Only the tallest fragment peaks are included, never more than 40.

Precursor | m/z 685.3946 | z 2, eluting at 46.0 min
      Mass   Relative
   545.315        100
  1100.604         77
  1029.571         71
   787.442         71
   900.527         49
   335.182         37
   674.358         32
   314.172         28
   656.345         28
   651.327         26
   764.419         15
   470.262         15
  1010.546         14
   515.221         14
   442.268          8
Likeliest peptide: GVLAEILEPIMGK (firm, 99%)
Modifications: none | Elemental formula: C62H108N14O18S | Error: +4.4 ppm | Share of listed intensity explained: 82% | Bond coverage: 6 of 12 | Precursor neutral mass: 1368.775 Da | Order not fixed by the main ion series: G1-L3, P9-K13
Fragment ions: y5 = 545.32, y6 = 674.36, y7 = 787.44, y8 = 900.53, y9 = 1029.57, y10 = 1100.60, b5 = 470.26, y6-H2O = 656.35, a5 = 442.27, LAE internal = 314.17

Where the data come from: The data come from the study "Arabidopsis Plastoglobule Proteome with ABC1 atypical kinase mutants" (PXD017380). Sample species: Arabidopsis thaliana. Sample conditions: strain: Col-0; time: 2.5 weeks growth; medium: soil, 16 hour photoperiod. Protein digestion was performed with trypsin. Spectrometer: Q Exactive.